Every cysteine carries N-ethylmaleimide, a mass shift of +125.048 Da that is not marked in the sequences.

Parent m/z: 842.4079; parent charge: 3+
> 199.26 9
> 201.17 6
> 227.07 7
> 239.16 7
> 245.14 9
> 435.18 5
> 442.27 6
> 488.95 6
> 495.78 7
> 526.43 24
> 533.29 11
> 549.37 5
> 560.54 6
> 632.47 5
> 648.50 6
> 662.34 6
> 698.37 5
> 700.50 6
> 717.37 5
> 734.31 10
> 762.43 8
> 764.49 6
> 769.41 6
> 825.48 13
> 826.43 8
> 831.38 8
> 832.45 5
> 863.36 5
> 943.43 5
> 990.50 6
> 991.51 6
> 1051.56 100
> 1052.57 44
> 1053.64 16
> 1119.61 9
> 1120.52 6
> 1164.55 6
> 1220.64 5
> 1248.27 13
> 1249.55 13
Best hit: [+26.0157]-VFIM[+15.9949]DNCEELIPEYLNFIR
Reliability: 85%
Calculated mass: 2524.2018 Da | Matched intensity: 64% | Bond coverage: 11 of 18 | Observed mass: 2524.202 Da
Ion assignments:
1051.56  y8
1052.57  y8+i
526.43  y8^2
825.48  y6
1248.27  b9
533.29  b4
734.31  a6
1119.61  b8 or b17^2
245.14  a2
762.43  b6
826.43  y6+i
990.50  b7
648.50  b5
662.34  y5
1164.55  y9
435.18  y3
549.37  y4

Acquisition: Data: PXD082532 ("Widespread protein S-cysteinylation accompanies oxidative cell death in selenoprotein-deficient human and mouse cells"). The study covers Homo sapiens and Mus musculus. The sample was digested using trypsin. Spectra from Orbitrap Fusion Lumos, fragmentation method HCD. Fragments were measured at unit resolution, so match them within 0.5 m/z.